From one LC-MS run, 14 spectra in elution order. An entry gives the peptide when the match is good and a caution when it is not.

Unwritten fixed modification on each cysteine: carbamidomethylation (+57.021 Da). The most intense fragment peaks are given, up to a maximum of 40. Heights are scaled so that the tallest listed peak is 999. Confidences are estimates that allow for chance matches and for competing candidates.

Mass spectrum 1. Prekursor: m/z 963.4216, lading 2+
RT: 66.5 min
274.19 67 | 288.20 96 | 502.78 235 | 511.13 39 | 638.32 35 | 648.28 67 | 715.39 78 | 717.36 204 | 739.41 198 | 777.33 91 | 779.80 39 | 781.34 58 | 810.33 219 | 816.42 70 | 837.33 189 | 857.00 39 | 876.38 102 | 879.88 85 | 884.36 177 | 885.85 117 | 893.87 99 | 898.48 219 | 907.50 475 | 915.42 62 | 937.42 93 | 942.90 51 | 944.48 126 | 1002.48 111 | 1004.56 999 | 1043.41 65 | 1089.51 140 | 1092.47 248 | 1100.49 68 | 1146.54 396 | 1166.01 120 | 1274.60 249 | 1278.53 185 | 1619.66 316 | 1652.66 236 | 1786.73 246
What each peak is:
* 1619.66 = y14
* 1092.47 = y9
* 810.33 = y14++
* 1278.53 = y11
* 777.33 = y6
* 648.28 = y5
Top candidate: GVFPDEGESEVEDEEQK picked at isotope +3 - 0.90
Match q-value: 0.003

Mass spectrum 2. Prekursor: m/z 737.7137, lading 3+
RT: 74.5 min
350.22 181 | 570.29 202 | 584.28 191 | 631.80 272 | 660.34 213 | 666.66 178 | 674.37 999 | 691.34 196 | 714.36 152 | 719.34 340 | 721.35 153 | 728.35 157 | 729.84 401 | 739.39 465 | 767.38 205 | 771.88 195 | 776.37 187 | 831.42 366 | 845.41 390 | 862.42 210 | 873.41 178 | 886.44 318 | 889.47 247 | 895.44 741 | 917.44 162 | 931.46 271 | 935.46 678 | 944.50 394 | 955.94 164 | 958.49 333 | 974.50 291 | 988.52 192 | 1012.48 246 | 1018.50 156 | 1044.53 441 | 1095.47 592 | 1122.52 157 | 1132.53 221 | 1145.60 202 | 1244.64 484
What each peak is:
* 895.44 = y16++
* 944.50 = y8
* 845.41 = b15++
* 831.42 = y7
* 886.44 = y16-H2O++
* 1012.48 = b10-H2O
* 660.34 = b6-H2O
* 771.88 = b14++
* 584.28 = b11++
* 350.22 = b3
* 666.66 = y18+++
Top candidate: VLHAPCHTGGHVLYFVTSSK picked at isotope +1 - 0.90
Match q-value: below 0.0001

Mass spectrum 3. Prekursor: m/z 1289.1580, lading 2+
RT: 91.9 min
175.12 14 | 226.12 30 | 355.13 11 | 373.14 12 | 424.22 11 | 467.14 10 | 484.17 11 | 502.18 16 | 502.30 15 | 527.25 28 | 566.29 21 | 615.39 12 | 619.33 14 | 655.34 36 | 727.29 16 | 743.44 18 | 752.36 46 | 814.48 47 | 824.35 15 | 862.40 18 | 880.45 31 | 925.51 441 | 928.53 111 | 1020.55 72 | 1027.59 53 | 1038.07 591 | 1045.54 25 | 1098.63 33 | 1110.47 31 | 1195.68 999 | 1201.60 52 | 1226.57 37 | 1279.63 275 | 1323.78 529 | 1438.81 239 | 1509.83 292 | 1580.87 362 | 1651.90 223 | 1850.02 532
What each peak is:
* 1195.68 = y11
* 1038.07 = y20++
* 1850.02 = y18
* 1323.78 = y12
* 925.51 = y18++
* 1580.87 = y15
* 1509.83 = y14
* 1279.63 = precursor-H2O++
* 1438.81 = y13
* 1651.90 = y16
* 928.53 = y8
* 1027.59 = y9
* 1201.60 = b23++
* 814.48 = y7
* 1098.63 = y10
* 226.12 = internal PQ
* 527.25 = internal PTAAAD
* 566.29 = internal PQPTAA
* 743.44 = y6
* 727.29 = b6
* 502.18 = b4
* 502.30 = y4
* 824.35 = b7
* 175.12 = y1
* 615.39 = y5
* 373.14 = b3
* 484.17 = b4-H2O
* 355.13 = b3-H2O
* 424.22 = internal PQPT
Top candidate: ENEEPQPTAAADKPAVNAQLLVDR picked at isotope +1 - 0.99
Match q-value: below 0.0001

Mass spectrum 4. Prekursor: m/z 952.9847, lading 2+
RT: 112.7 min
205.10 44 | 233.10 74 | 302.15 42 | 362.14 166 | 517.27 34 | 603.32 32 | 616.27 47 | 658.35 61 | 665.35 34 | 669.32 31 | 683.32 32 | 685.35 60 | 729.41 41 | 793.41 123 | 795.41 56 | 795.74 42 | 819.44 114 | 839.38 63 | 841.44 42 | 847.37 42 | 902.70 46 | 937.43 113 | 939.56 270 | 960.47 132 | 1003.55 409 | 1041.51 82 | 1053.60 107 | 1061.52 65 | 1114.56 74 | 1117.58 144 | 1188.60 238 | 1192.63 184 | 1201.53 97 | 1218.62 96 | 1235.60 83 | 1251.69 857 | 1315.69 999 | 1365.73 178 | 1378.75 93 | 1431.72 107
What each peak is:
* 1315.69 = y11
* 1251.69 = y11-CH4SO
* 1003.55 = y8
* 1365.73 = y12-CH4SO
* 362.14 = b3
* 1117.58 = y9
* 793.41 = y6
* 1053.60 = y9-CH4SO
* 1218.62 = y10
* 233.10 = b2
* 658.35 = y11++
* 616.27 = internal PIM[Oxidation]EE
* 205.10 = a2
Top candidate: TMEINPTNPIM[Oxidation]EELKK picked at isotope +1 - 0.90
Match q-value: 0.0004

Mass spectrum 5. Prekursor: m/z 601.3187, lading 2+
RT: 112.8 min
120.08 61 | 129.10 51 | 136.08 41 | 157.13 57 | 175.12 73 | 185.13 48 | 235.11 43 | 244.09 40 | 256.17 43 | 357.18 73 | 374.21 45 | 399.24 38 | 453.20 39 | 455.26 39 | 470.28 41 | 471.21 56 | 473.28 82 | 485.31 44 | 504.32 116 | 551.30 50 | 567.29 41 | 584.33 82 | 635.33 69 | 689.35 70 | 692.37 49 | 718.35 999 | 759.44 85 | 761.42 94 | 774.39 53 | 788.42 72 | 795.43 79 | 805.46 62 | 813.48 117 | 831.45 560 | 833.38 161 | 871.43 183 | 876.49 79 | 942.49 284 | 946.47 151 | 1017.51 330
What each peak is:
* 718.35 = y5
* 1017.51 = y8
* 833.38 = y6
* 946.47 = y7
* 175.12 = y1
* 157.13 = a2
* 692.37 = b7-H2O
* 185.13 = b2
* 256.17 = b3
Top candidate: AIALDPEW[Dioxidation]VR - 0.85; else none of these - 0.15
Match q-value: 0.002

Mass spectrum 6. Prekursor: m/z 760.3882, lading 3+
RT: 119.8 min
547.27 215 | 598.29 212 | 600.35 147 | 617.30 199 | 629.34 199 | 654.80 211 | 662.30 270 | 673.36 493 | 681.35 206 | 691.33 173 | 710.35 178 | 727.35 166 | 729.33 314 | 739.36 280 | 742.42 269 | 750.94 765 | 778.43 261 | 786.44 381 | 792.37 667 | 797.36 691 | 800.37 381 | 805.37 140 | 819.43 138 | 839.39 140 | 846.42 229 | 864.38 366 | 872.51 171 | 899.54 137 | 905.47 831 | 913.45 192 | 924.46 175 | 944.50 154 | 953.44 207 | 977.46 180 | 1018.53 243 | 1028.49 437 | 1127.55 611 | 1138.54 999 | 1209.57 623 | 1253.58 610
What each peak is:
* 797.36 = b8
* 673.36 = y6
* 786.44 = y7
* 899.54 = y8
Top candidate: TPNPAQGMPQASAGALLATPTQR picked at isotope +1 - 0.30; else TPNPAQGMPQ[Deamidated]ASAGALLATPTQR - 0.25; else none of these - 0.45

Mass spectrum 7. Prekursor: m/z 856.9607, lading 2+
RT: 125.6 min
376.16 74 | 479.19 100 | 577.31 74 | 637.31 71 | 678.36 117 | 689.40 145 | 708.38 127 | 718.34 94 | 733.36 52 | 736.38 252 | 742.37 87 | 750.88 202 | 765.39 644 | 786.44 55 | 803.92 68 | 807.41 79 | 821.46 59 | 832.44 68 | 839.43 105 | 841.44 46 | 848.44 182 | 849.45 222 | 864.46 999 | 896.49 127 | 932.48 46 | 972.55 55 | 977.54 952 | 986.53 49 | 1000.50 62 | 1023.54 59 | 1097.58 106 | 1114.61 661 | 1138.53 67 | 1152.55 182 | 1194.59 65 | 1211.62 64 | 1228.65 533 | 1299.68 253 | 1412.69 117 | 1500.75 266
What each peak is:
* 864.46 = y7
* 977.54 = y8
* 1114.61 = y9
* 765.39 = y6
* 1228.65 = y10
* 1500.75 = y13
* 1299.68 = y11
* 736.38 = b7
* 849.45 = b8
* 750.88 = y13++
* 848.44 = precursor-NH3++
* 708.38 = a7
* 678.36 = y5
* 1097.58 = y9-NH3
* 742.37 = y13-NH3++
* 577.31 = y4
* 376.16 = y2-NH3
* 832.44 = b8-NH3
* 1211.62 = y10-NH3
* 821.46 = a8
Top candidate: VLSNANHLVSTALW[Dioxidation]R - 0.85; else none of these - 0.15
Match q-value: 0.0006

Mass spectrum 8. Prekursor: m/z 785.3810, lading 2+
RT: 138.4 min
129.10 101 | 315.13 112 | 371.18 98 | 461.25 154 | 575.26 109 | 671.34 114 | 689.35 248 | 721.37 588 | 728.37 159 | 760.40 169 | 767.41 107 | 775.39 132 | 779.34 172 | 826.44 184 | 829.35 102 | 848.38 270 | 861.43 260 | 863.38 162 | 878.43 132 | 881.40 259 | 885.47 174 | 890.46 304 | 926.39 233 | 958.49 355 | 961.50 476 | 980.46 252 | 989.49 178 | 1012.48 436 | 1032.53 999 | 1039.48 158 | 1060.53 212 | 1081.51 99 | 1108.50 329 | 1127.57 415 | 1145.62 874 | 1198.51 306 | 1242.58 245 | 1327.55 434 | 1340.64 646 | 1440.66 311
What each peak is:
* 721.37 = y5
* 1327.55 = y9
* 1108.50 = b8
* 1440.66 = y10
* 1198.51 = y8
* 848.38 = b6
* 881.40 = y6
* 461.25 = y3
* 575.26 = internal PYWQ
* 129.10 = y1-H2O
Top candidate: KIEWMCPYWQK picked at isotope +1 - 0.99
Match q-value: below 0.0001

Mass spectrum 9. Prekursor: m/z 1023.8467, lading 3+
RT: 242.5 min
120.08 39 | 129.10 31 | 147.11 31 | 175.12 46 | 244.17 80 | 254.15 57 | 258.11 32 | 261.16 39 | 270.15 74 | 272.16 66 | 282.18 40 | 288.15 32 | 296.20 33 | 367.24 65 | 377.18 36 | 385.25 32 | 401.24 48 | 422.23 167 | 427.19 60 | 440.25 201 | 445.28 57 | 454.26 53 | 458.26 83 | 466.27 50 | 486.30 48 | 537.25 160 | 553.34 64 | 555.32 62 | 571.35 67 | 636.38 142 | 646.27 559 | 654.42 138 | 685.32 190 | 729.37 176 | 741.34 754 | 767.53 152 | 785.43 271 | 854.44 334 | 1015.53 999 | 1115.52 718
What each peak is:
* 741.34 = y7
* 1115.52 = y10
* 854.44 = y8
* 440.25 = b5-H2O
* 537.25 = y5
* 458.26 = b5
* 270.15 = b3-H2O
* 571.35 = b6
* 553.34 = b6-H2O
* 401.24 = b4
* 282.18 = internal IPA
* 120.08 = immonium F
* 288.15 = b3
* 147.11 = y1
* 129.10 = y1-H2O
Top candidate: TSVIGIPATGSNNLSGELIETCIGFDSSTK picked at isotope +1 - 0.85; else none of these - 0.15
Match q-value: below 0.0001

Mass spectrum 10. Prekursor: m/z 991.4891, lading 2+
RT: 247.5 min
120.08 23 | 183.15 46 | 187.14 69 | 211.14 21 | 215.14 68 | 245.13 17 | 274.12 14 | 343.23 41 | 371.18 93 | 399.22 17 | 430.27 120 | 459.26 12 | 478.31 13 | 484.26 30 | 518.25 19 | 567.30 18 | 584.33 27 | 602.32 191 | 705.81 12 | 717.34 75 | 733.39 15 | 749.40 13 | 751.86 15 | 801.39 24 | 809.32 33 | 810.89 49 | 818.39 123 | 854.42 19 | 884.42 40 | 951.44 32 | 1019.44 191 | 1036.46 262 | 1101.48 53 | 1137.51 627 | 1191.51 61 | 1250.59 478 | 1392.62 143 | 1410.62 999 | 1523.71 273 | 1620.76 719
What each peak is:
* 1410.62 = y12
* 1620.76 = y14
* 1137.51 = y10
* 1250.59 = y11
* 1523.71 = y13
* 1036.46 = y9
* 602.32 = y6
* 1019.44 = y9-NH3
* 1392.62 = y12-H2O
* 818.39 = y8
* 430.27 = y4
* 371.18 = internal PIC
* 717.34 = y7
* 187.14 = a2
* 215.14 = b2
* 810.89 = y14++
* 183.15 = internal PI-CO
* 343.23 = y3
* 884.42 = y15++
* 120.08 = immonium F
* 211.14 = internal PI
* 518.25 = internal FPIC
* 245.13 = internal FP
* 274.12 = internal IC
* 459.26 = b4
* 705.81 = y12++
Top candidate: TLFPICLTW[Dioxidation]TDGDSPVK - 0.90
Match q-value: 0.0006

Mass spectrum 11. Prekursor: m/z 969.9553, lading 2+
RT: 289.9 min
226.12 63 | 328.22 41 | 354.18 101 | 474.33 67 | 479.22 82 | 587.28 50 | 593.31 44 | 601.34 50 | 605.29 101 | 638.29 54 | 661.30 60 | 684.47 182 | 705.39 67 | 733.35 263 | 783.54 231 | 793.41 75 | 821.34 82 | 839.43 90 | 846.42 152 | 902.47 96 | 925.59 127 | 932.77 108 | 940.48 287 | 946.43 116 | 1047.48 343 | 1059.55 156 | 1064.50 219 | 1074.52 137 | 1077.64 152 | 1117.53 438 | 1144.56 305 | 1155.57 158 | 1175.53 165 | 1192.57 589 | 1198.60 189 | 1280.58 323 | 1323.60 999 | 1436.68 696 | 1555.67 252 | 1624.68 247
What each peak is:
* 1323.60 = y10
* 1436.68 = y11
* 1192.57 = y9
* 1047.48 = y8-NH3
* 733.35 = y6
* 1064.50 = y8
* 1175.53 = y9-NH3
* 846.42 = y7
* 605.29 = y5
* 354.18 = b4-H2O
* 587.28 = y5-H2O
Top candidate: NLSGMLMQW[Dioxidation]IQTEEAR - 0.40; else none of these - 0.60

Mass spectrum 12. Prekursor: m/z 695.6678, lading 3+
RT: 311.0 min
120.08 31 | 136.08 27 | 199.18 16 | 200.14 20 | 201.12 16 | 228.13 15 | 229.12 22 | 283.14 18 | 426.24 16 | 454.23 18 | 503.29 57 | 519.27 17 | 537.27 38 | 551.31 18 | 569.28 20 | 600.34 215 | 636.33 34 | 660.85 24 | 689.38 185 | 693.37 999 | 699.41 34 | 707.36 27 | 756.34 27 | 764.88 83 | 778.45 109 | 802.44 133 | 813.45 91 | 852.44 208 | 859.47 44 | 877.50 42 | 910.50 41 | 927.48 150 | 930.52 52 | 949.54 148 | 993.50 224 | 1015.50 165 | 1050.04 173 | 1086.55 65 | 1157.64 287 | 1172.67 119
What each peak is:
* 852.44 = y6
* 689.38 = y5
* 1015.50 = y7
* 503.29 = y4
* 120.08 = immonium F
* 136.08 = immonium Y
* 283.14 = a2
Top candidate: YFTDDLAATAYYWIQSR picked at isotope +1 - 0.90
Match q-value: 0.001

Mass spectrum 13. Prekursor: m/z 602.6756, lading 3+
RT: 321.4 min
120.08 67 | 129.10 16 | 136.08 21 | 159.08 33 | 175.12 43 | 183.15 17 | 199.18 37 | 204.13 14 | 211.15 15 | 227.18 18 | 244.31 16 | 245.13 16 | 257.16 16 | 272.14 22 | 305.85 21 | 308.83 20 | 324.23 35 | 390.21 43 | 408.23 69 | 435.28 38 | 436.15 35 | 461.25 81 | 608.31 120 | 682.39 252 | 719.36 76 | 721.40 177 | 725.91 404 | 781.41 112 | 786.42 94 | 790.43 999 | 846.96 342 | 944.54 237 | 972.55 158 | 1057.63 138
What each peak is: -
Top candidate: no reliable match

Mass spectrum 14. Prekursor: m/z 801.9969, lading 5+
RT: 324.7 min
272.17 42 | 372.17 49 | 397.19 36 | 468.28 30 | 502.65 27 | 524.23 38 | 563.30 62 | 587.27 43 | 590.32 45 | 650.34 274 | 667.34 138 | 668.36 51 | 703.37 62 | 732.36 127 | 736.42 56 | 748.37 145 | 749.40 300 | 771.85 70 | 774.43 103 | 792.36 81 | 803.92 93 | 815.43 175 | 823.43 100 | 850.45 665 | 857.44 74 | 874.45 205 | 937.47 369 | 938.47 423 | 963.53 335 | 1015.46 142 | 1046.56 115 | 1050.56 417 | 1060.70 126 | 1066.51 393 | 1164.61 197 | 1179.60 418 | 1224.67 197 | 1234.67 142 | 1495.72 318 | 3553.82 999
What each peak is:
* 850.45 = y7
* 938.47 = y8 13C
* 1179.60 = y10
* 1066.51 = y9
* 937.47 = y8
* 1495.72 = y13
* 874.45 = b16++
* 1224.67 = b11
* 748.37 = y13++
* 1015.46 = y17++
* 774.43 = b14++
* 668.36 = y12++
* 272.17 = y2
Top candidate: QLTYHGKPVSLPPEAEEVANYWCGVLESDYATKPR picked at isotope +1 - 0.45; else QITYHGKPVSLPPEAEEVANYWCGVLESDYATKPR picked at isotope +1 - 0.45

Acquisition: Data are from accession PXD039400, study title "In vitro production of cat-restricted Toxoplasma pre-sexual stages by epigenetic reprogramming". Organisms in this study: Homo sapiens and Toxoplasma gondii RH. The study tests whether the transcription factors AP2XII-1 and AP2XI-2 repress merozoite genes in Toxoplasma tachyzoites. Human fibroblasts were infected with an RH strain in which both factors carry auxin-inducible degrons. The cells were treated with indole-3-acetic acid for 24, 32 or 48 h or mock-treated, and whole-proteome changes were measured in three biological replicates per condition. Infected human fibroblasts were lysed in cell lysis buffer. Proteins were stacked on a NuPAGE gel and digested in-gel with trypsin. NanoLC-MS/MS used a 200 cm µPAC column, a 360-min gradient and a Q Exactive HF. Conditions of this sample: strain: RH AP2XII-1 mAID / AP2XI-2 mAID; material: infected human foreskin fibroblast cells; genotype: AP2XII-1 and AP2XI-2 conditional double knockdown (auxin-inducible degron); treatment: indole-3-acetic acid (AP2 depletion); time: 48 h; medium: DMEM with 10% fetal bovine serum. The protease here was trypsin. Instrument for these spectra: Q Exactive HF.